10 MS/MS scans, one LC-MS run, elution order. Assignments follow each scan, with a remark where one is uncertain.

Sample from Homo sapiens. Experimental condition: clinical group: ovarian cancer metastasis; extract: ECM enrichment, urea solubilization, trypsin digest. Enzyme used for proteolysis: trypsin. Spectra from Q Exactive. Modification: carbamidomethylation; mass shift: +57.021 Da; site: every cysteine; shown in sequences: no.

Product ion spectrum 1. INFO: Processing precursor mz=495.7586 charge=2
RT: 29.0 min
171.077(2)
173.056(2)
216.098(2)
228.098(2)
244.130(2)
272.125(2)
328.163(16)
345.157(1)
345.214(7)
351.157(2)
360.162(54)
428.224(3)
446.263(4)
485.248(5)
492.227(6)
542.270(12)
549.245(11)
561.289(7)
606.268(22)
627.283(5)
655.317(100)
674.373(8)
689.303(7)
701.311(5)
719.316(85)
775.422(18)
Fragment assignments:
| m/z | ion |
|---|---|
| 216.10 | b2 |
| 345.21 | y3 |
| 446.26 | y4 |
| 561.29 | y5 |
| 674.37 | y6 |
| 775.42 | y7 |
Proposed peptide: TNTLDTPTK
Probability correct: 0.90
Chemical formula: C41H71N11O17
Protein match: Hydroxysteroid dehydrogenase-like protein 2 (HSDL2, Q6YN16)
Specificity: one end was not made by the enzyme

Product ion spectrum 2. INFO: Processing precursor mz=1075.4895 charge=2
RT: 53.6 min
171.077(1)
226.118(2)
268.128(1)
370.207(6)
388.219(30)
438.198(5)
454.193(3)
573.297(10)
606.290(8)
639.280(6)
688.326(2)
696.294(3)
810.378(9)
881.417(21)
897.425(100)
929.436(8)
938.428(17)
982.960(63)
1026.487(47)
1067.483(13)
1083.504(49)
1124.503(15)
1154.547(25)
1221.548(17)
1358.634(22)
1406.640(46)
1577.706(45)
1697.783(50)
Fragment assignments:
| m/z | ion |
|---|---|
| 171.08 | internal-P(ox)G |
| 226.12 | internal-GPA |
| 268.13 | internal-P(ox)GP |
| 370.21 | y4-H2O |
| 388.22 | y4 |
| 438.20 | internal-P(ox)GPP(ox)G |
| 454.19 | b5 |
| 573.30 | y6 |
| 688.33 | y7 |
| 897.43 | y20++ |
| 929.44 | y10 |
| 1026.49 | y11 |
| 1067.48 | b12 |
| 1083.50 | y12 |
| 1124.50 | b13 |
| 1154.55 | y13 |
| 1221.55 | b14 |
| 1358.63 | y15 |
| 1577.71 | b18 |
Proposed peptide: GEP(ox)GPP(ox)GPAGFAGPP(ox)GADGQP(ox)GAK
Probability correct: 0.35
Alternatives: none of these, probability 0.65

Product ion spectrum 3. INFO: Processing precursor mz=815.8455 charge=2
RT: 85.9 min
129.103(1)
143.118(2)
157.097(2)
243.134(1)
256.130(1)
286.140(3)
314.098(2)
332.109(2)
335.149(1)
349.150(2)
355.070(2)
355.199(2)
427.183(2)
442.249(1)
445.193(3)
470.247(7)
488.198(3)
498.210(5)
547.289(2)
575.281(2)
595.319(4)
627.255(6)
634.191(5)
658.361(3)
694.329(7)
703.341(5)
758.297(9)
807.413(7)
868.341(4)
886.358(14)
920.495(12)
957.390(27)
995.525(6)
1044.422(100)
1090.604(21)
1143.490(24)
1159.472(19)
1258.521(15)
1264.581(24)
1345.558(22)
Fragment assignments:
| m/z | ion |
|---|---|
| 129.10 | a1 |
| 157.10 | b1 |
| 286.14 | b2 |
| 314.10 | internal-ESD-H2O |
| 332.11 | internal-ESD |
| 335.15 | y2 |
| 488.20 | b4 |
| 498.21 | y3 |
| 627.26 | y4 |
| 758.30 | y5 |
| 868.34 | y6-H2O |
| 886.36 | y6 |
| 957.39 | y7 |
| 1044.42 | y8 |
| 1143.49 | y9 |
| 1258.52 | y10 |
| 1345.56 | y11 |
Proposed peptide: (carb)-LESDVSAQMEYCR
Probability correct: 0.90
Chemical formula: C65H103N19O26S2
Protein match: Fibrinogen beta chain (FGB, P02675)

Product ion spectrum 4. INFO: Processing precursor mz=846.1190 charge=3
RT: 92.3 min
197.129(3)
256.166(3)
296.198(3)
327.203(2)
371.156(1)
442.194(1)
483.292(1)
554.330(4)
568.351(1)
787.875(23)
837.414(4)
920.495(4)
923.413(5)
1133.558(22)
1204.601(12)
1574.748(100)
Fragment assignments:
| m/z | ion |
|---|---|
| 197.13 | internal-VP |
| 256.17 | b3 |
| 296.20 | internal-VPV |
| 327.20 | internal-AIAA |
| 371.16 | internal-PGTD |
| 442.19 | internal-PGTDA |
| 568.35 | b7 |
| 787.88 | y15++ |
| 837.41 | y16++ |
| 923.41 | y8 |
| 1133.56 | y10 |
| 1204.60 | y11 |
| 1574.75 | y15 |
Proposed peptide: AIAIAAGVPVVPGTDAPITSLHEAHE
Probability correct: 0.90
Chemical formula: C113H182N30O36
Protein match: Pyruvate carboxylase, mitochondrial (PC, P11498)
Specificity: one end was not made by the enzyme

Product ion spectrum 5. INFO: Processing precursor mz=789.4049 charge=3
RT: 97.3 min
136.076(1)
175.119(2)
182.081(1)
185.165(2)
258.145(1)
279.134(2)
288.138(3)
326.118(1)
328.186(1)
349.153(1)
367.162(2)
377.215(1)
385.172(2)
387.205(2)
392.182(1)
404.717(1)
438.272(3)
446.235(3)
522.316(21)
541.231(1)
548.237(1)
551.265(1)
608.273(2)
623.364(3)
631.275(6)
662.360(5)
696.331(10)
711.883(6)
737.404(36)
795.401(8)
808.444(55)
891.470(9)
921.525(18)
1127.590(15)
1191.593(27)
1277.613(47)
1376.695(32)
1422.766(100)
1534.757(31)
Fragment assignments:
| m/z | ion |
|---|---|
| 175.12 | y1 |
| 258.15 | internal-GLS |
| 349.15 | internal-SFN |
| 522.32 | y4 |
| 623.36 | y5 |
| 737.40 | y6 |
| 808.44 | y7 |
| 921.53 | y8 |
| 1277.61 | y12 |
| 1376.70 | y13 |
| 1534.76 | y15 |
Proposed peptide: LGLSFNSISAVDN(-nh3)GSLANTPHLR
Probability correct: 0.35
Alternatives: none of these, probability 0.65

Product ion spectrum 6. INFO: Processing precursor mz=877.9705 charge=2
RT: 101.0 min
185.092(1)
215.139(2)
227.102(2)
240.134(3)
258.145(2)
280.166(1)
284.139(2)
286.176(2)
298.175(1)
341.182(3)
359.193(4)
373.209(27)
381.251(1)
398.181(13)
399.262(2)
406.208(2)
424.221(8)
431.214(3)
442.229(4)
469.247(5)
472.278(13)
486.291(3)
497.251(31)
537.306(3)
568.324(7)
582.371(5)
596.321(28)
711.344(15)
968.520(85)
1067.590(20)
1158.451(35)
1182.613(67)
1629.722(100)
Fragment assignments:
| m/z | ion |
|---|---|
| 215.14 | internal-IT |
| 227.10 | internal-PE |
| 240.13 | b3-H2O |
| 258.15 | b3 |
| 284.14 | internal-PW |
| 341.18 | b4-H2O |
| 359.19 | b4 |
| 373.21 | y3 |
| 398.18 | internal-PWN |
| 431.21 | internal-TTID |
| 442.23 | b5-H2O |
| 472.28 | y4 |
| 497.25 | internal-VPWN |
| 596.32 | internal-PWNVV |
| 968.52 | y8 |
| 1067.59 | y9 |
| 1182.61 | y10 |
Proposed peptide: GSITTIDVPWNVVPEK
Probability correct: 0.90
Chemical formula: C80H127N19O25
Protein match: von Willebrand factor (VWF, P04275)
Specificity: one end was not made by the enzyme

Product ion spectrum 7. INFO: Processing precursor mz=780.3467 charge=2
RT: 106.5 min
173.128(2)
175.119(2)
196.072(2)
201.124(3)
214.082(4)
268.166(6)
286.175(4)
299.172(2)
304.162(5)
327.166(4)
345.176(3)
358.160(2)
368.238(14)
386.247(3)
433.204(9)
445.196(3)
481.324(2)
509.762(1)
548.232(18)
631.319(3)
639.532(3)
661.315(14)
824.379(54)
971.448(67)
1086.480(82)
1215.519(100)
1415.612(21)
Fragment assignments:
| m/z | ion |
|---|---|
| 173.13 | internal-SL-CO |
| 175.12 | y1 |
| 201.12 | internal-SL |
| 214.08 | b2-H2O |
| 304.16 | y2 |
| 327.17 | b3-H2O |
| 345.18 | b3 |
| 358.16 | internal-LED |
| 433.20 | y3 |
| 445.20 | internal-SLED |
| 548.23 | y4 |
| 661.32 | y5 |
| 824.38 | y6 |
| 971.45 | y7 |
| 1086.48 | y8 |
| 1215.52 | y9 |
Proposed peptide: (carb)-TSLEDFYLDEER
Probability correct: 0.85
Alternatives: none of these, probability 0.15
Chemical formula: C67H98N16O27

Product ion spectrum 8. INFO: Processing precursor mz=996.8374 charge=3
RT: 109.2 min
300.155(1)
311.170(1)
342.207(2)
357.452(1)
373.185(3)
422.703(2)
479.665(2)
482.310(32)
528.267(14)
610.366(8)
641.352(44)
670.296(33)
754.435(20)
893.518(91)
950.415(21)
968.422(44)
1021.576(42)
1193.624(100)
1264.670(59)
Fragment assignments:
| m/z | ion |
|---|---|
| 311.17 | internal-VPN |
| 373.19 | internal-PFQ |
| 482.31 | y4 |
| 610.37 | y5 |
| 670.30 | b6 |
| 893.52 | y8 |
| 950.42 | b9-H2O |
| 968.42 | b9 |
| 1021.58 | y9 |
| 1193.62 | y11 |
| 1264.67 | y12 |
Proposed peptide: (carb)-FGGEHVPNSPFQVTALAGDQPSVQPPLR
Probability correct: 0.35
Alternatives: none of these, probability 0.65

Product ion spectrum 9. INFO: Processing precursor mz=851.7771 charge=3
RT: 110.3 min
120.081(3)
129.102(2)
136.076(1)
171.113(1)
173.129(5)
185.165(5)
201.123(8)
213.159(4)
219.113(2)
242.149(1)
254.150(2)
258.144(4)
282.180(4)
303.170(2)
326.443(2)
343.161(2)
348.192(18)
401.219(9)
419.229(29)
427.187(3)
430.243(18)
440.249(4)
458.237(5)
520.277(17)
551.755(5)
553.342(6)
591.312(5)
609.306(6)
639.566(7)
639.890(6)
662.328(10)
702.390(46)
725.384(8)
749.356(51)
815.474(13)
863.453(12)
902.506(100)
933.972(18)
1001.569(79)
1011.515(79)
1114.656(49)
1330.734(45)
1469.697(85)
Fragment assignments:
| m/z | ion |
|---|---|
| 120.08 | Imm-F |
| 136.08 | Imm-Y |
| 171.11 | internal-IG |
| 173.13 | a2 |
| 185.17 | internal-LV-CO |
| 201.12 | b2 |
| 213.16 | internal-LV |
| 219.11 | internal-FA |
| 242.15 | internal-AIG |
| 258.14 | internal-SIG |
| 343.16 | internal-GVAD |
| 348.19 | b3 |
| 401.22 | b4-H2O |
| 419.23 | b4 |
| 430.24 | y4 |
| 702.39 | y7 |
| 815.47 | y8 |
| 902.51 | y9 |
| 1001.57 | y10 |
| 1011.52 | y20++ |
| 1114.66 | y11 |
| 1330.73 | y13 |
Proposed peptide: SIFAIGVADADYSELVSIGSKPSAR
Probability correct: 0.90
Chemical formula: C113H181N29O38
Protein match: Collagen alpha-1(XIV) chain (COL14A1, Q05707)
Specificity: one end was not made by the enzyme

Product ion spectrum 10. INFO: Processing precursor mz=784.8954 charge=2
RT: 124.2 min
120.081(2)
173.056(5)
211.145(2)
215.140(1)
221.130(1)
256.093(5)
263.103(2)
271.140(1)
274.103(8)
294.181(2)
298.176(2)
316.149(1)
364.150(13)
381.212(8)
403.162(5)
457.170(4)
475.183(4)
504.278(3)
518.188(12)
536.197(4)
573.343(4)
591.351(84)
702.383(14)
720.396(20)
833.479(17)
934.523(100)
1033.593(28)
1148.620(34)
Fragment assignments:
| m/z | ion |
|---|---|
| 120.08 | Imm-F |
| 173.06 | b1 |
| 211.15 | internal-PL |
| 215.14 | internal-TL |
| 256.09 | b2-H2O |
| 263.10 | internal-FD |
| 274.10 | b2 |
| 294.18 | y2 |
| 298.18 | internal-PLS |
| 316.15 | internal-DVT |
| 364.15 | internal-TFD |
| 381.21 | y3 |
| 403.16 | b3-H2O |
| 518.19 | b4-H2O |
| 536.20 | b4 |
| 573.34 | y5-H2O |
| 591.35 | y5 |
| 702.38 | y6-H2O |
| 720.40 | y6 |
| 833.48 | y7 |
| 934.52 | y8 |
| 1033.59 | y9 |
| 1148.62 | y10 |
Proposed peptide: (carb)-ETFDVTLEPLSFK
Probability correct: 0.85
Alternatives: none of these, probability 0.15
Chemical formula: C72H109N15O24
Protein match: Coagulation factor XIII A chain (F13A1, P00488)